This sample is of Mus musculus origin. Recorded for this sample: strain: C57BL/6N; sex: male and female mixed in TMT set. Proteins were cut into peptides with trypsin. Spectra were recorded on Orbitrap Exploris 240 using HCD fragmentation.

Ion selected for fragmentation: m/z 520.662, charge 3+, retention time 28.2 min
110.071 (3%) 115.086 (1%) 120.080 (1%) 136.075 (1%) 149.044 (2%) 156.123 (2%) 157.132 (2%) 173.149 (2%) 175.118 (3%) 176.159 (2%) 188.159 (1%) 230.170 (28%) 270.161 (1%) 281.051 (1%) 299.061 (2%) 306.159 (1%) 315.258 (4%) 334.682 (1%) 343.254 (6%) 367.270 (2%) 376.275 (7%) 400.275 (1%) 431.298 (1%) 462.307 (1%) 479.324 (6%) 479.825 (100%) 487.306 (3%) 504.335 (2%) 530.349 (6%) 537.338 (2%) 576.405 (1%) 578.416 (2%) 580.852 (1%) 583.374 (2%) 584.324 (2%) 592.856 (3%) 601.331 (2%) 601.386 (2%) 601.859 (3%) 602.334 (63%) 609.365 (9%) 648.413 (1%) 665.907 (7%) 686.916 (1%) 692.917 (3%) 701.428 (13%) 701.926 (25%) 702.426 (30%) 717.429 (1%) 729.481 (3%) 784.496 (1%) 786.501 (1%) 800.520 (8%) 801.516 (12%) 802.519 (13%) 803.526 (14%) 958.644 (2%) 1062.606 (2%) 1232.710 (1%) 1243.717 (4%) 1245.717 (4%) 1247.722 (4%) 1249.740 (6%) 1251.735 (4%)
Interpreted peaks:
y1 376.28
y2++ 367.27
y3++ 431.30
y4 958.64
y4++ 479.83
y5++ 537.34
y6++ 580.85
y7++ 609.37
b1 343.25
b2 400.28
b3 487.31
b4 602.33
b7++ 592.86
b4-H2O 584.32
a1 315.26
int PQK(+229.16) 583.37
cleaved tag 230.17
Suggested sequence: (+229.16)-LGSDPQK(+229.16)K(+229.16)
Probability: 99%
Mods: a TMT 6/10/11-plex tag on the N-terminus, a TMT 6/10/11-plex tag on K7 and a TMT 6/10/11-plex tag on K8
Calculated monoisotopic mass: 1558.9651 Da
Bonds covered: 7 of 7
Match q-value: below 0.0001
Source protein: Cytosolic non-specific dipeptidase (Cndp2, Q9D1A2)
Order not shown by the fragments: none